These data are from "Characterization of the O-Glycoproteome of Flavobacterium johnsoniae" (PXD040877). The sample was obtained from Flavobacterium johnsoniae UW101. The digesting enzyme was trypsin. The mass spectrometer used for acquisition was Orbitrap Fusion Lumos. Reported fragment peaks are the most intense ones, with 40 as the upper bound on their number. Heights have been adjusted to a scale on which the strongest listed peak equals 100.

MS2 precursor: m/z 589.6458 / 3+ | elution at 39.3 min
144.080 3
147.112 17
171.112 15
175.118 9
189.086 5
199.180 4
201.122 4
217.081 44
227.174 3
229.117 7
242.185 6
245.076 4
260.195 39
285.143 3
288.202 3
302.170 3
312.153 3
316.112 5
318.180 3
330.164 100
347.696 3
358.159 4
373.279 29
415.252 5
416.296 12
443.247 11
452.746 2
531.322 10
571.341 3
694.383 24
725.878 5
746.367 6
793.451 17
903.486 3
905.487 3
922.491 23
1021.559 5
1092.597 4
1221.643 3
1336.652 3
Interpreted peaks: 175.118 [y1]; 288.202 [y2]; 316.112 [int DEA]; 318.180 [b2]; 347.696 [y5^2]; 358.159 [int LDE]; 416.296 [y3]; 452.746 [y7-H2O^2]; 531.322 [y4]; 694.383 [y5]; 746.367 [b6]; 793.451 [y6]; 922.491 [y7]; 1021.559 [y8]; 1092.597 [y9]; 1221.643 [y10]
Plausible peptides:
- [Acetyl]-FKLDEAVEVYDKLR	90%
Mods: acetylation on the N-terminus; Elemental formula: C81H127N19O25; Theoretical neutral mass: 1765.9251 Da; Intensity explained: 29%; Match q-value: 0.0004; Protein match: alcohol dehydrogenase (Fjoh_4167, A5FC99); Residues: 316-329; Protein's organism: Flavobacterium johnsoniae